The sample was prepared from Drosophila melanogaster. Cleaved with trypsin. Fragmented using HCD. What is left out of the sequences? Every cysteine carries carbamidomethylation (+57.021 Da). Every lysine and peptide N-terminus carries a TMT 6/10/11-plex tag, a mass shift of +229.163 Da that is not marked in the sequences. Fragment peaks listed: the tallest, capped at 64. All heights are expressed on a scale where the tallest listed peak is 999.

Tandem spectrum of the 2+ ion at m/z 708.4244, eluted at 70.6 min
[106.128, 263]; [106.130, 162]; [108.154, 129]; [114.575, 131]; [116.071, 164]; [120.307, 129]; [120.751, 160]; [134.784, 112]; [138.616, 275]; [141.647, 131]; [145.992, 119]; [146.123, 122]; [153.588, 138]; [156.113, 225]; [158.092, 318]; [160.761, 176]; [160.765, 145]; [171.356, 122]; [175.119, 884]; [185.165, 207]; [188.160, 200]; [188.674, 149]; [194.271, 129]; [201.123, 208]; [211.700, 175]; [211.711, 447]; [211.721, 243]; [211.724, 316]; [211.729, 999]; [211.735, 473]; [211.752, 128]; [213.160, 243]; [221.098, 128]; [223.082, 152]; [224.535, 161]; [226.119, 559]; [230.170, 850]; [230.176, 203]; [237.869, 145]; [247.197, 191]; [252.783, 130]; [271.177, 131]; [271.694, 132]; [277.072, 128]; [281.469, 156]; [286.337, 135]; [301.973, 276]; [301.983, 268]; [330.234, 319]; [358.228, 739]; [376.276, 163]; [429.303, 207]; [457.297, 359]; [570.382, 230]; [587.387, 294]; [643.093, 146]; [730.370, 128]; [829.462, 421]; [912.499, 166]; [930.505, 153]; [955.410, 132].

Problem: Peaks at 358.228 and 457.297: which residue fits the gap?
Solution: Gap 99.069: valine (V), residue mass 99.068.

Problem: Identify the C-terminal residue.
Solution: R, arginine.

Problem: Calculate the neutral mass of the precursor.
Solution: 1414.834 Da = 2 × (m/z − 1.00728).

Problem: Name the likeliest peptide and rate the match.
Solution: QVLSGDTVVIR
Confidence: 0.99
Not ruled out: none

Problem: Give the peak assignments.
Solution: y1 (175.119), y5 (587.387), b1 (358.228), b2 (457.297), b3 (570.382), b6 (829.462), b7 (930.505), y1-17 (158.092), y2-17 (271.177), b7-18 (912.499), a1 (330.234), a2 (429.303), intact tag (230.170)

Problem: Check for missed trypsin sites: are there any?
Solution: None.